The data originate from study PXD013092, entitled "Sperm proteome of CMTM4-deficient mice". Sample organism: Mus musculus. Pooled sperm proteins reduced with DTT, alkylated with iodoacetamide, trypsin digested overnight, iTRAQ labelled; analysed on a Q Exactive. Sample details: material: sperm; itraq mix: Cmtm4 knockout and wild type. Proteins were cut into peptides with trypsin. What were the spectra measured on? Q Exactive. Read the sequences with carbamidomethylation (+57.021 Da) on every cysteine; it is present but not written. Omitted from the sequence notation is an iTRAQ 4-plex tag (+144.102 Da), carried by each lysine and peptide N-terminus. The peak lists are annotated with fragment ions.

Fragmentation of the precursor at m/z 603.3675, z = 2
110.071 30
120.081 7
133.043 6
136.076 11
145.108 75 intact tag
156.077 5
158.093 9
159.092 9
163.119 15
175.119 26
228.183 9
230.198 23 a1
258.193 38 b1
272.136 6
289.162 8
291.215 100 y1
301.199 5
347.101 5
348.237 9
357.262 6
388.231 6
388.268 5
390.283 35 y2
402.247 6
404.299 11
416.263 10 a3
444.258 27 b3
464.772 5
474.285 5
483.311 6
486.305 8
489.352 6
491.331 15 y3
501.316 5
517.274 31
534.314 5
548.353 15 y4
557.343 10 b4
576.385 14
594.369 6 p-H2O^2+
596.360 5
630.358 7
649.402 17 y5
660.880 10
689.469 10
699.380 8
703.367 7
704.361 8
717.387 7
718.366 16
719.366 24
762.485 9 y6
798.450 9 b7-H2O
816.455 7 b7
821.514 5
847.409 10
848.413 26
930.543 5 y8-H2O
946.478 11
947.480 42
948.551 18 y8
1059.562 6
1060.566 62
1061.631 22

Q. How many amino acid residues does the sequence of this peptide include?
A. 9 residues in total.

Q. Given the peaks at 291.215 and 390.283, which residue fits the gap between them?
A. Measured gap 99.068 versus residue mass 99.068: a match to valine (V).

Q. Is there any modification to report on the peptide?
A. No, there is none to report.

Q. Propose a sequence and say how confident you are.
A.
  LGELTGTVK	firm, 99%

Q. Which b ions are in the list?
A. b1, b3, b4 and b7.

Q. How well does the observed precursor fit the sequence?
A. Error -5.5 ppm vs. calculated m/z 603.3708.